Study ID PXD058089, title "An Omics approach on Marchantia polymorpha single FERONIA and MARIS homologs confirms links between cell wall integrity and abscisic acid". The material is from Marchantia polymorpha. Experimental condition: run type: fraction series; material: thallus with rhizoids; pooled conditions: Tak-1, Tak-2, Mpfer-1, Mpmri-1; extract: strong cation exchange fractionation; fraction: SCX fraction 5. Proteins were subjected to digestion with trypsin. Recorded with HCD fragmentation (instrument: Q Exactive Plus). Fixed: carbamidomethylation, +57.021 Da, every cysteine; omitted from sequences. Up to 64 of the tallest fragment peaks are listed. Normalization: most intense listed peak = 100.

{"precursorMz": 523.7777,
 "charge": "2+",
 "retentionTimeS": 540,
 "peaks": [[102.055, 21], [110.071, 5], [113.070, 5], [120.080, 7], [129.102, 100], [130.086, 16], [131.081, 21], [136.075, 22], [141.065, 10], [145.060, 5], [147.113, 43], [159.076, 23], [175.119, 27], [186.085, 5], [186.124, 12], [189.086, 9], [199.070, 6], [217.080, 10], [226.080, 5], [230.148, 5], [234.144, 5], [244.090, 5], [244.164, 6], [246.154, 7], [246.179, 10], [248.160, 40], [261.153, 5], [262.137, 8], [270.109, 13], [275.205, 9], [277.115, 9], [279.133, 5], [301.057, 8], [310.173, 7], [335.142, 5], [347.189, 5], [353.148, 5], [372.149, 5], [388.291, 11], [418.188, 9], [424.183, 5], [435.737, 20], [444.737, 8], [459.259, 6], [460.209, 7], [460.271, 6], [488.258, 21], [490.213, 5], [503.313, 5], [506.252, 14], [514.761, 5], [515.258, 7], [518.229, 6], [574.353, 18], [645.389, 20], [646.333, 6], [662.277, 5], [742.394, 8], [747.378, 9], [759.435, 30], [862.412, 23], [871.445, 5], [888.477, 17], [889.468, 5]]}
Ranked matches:
1. ASENAADLKK - 99%
Formula: C43H75N13O17
Error: +0.4 ppm
Share of listed intensity explained: 53%
Bond coverage: 9 of 9
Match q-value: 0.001
Observed mass: 1045.541 Da
Cleavage: one end was not made by the enzyme
Residues whose order the peaks leave open: none
Fragment matches:
147.113: y1
275.205: y2
388.291: y3
503.313: y4
574.353: y5
645.389: y6
759.435: y7
888.477: y8
444.737: y8++
488.258: y9++
159.076: b2
129.102: y1-H2O
130.086: y1-NH3
871.445: y8-NH3
435.737: y8-H2O++
141.065: b2-H2O
270.109: b3-H2O
131.081: a2
515.258: p-NH3++
372.149: internal NAAD
102.055: imm E